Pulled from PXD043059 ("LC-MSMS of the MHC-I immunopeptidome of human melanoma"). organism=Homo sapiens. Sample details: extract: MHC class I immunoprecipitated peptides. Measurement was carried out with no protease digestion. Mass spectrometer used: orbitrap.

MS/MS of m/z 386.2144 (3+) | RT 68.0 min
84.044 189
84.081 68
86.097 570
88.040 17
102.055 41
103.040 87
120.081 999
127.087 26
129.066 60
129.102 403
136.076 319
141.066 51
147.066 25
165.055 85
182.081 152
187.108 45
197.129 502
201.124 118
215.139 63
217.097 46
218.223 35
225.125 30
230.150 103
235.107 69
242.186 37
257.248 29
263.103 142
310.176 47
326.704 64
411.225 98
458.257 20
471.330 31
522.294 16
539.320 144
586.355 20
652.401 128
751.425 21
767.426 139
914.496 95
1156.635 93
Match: ELFDLKTKY (0.99)
Modifications: none; Molecular formula: C55H85N11O16; Share of listed intensity explained: 69%; Cleavages seen: 7 of 8; Protein: Homeobox protein cut-like 1 (CUX1, P39880); Species: Homo sapiens; Neutral mass: 1155.621 Da; Order taken from the database: E1-L2
Annotation: 84.044 imm(E-18); 84.081 imm(K-17); 86.097 imm(L/I); 88.040 imm(D); 102.055 a1; 120.081 imm(F); 136.076 imm(Y); 182.081 y1; 215.139 a2; 225.125 b2-18; 230.150 internal KT; 235.107 internal FD-28; 242.186 internal LK; 263.103 internal FD; 310.176 y2; 326.704 y5^2; 411.225 y3; 458.257 internal DLKT; 471.330 internal LKTK; 522.294 y4-17; 539.320 y4; 652.401 y5; 767.426 y6; 914.496 y7